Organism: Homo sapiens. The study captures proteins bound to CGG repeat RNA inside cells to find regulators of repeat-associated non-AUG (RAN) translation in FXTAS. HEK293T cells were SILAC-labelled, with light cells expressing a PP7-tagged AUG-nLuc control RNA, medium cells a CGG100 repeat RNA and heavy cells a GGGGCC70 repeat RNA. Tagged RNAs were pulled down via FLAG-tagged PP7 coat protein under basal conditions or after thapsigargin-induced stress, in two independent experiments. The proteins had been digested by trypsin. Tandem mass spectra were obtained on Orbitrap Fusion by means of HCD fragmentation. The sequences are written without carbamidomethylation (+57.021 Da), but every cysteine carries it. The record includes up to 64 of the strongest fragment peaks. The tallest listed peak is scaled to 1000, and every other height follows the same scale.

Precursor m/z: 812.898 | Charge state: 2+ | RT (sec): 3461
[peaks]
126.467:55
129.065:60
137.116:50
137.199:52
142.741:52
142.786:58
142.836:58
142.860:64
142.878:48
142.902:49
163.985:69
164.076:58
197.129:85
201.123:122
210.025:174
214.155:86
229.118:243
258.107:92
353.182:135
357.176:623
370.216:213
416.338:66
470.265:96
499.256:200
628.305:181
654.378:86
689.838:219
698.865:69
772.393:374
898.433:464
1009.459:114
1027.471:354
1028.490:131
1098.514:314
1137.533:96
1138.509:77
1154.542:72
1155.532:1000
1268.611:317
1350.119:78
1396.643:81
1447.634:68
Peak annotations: y3 +SQK[Label:13C(6)15N(2)] = 370.216; y4 +E = 499.256; y5 +E = 628.305; y9 = 1027.471; y10 +A = 1098.514; y11 +G = 1155.532; y12 +L = 1268.611; b2 +VE = 229.118; b3 +Q = 357.176; b4 +L = 470.265; b9 = 898.433; y1-H2O = 137.116; y9-H2O = 1009.459; y11-H2O = 1137.533; y11-NH3 = 1138.509; y13-H2O^2 = 689.838; a2 = 201.123; internal-GA = 129.065; internal-EQ = 258.107
Likeliest peptide: VEQLGAEGNVEESQK[Label:13C(6)15N(2)], probability 0.99
Elemental formula: C60[13C]6H109N17[15N]2O28; Monoisotopic mass: 1623.7831 Da; Intensity explained: 70%